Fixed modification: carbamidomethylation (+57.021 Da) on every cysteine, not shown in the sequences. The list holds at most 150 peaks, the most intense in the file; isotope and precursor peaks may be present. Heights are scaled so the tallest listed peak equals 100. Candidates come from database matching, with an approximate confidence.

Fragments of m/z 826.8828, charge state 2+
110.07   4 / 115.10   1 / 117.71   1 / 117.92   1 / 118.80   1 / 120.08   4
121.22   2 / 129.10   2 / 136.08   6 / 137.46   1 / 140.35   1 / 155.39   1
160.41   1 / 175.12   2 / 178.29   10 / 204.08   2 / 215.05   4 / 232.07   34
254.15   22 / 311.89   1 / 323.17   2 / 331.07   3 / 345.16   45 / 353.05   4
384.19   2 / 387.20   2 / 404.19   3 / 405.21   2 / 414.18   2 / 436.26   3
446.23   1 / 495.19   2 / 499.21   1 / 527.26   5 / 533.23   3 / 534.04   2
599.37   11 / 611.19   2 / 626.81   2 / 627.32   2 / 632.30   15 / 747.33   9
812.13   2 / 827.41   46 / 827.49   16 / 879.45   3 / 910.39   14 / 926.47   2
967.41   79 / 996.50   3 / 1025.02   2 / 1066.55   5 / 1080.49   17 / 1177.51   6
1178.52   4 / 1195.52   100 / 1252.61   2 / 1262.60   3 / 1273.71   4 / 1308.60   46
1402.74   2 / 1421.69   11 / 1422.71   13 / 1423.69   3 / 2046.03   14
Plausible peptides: {"ACLIS(fo)LGYDVENDR": "90%"}
Elemental formula: C69H109N19O26S; Theoretical neutral mass: 1651.7512 Da; Explained intensity: 66%; Cleavages seen: 11 of 13; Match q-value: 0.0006; Species: Mus musculus; Order taken from the database: A1-C2, N12-D13
Ion assignments: y(1) at 175.12; y(3) at 404.19; y(4) at 533.23; y(5) at 632.30; y(6) at 747.33; y(7) at 910.39; y(8) at 967.41; y(9) at 1080.49; y(10) at 1195.52; y(11) at 1308.60; y(12) at 1421.69; b(2) at 232.07; b(3) at 345.16; y(10)-H2O at 1177.51; a(2) at 204.08; internal-CLI at 387.20; imm Y at 136.08; y(12) M+1 at 1422.71

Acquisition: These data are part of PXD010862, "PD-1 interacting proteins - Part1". Origin (species): Mus musculus. Experimental condition: material: CD4+ effector T cells; extract: Strep-Tactin affinity purification of PD-1 complexes. The peptides come from proteins digested with trypsin. Source instrument: Orbitrap Fusion Lumos. Multiply charged fragments may be listed at their singly charged m/z, since the data were charge-deconvoluted.